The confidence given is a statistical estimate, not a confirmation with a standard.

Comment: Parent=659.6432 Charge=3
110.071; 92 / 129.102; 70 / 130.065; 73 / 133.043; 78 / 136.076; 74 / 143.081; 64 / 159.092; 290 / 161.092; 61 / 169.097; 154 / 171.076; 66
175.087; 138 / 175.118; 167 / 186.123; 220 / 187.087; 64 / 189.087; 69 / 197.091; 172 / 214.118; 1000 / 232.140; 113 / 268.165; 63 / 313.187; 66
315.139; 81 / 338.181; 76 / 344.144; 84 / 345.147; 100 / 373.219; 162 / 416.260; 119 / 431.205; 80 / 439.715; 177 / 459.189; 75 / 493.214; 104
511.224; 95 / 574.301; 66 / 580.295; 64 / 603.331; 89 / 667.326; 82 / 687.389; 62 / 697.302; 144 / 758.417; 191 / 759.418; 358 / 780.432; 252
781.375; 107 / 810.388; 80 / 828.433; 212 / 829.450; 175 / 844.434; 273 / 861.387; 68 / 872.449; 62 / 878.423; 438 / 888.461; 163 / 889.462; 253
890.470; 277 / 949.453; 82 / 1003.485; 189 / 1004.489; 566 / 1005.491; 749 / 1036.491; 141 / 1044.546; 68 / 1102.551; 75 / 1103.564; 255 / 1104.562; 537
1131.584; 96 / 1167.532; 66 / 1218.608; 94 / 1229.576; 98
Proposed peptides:
* [Carbamyl]-HTASAWLMSAPNSGPHNR [fair, 65%]
Fragment matches: 175.118 y_1, 580.295 y_5, 667.326 y_6, 781.375 y_7, 878.423 y_8, 439.715 y_8++, 949.453 y_9, 1036.491 y_10, 1167.532 y_11, 511.224 b_5, 697.302 b_6, 810.388 b_7, 861.387 y_8-NH3, 431.205 y_8-NH3++, 493.214 b_5-H2O, 110.071 imm(H), 159.092 imm(W)

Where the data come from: The analysed material came from Homo sapiens. Experimental condition: material: urine; method: Orbitrap Exploris 480, FAIMS 3 compensation voltages, 180 min gradient. The sample was digested using trypsin. Fragmentation by HCD.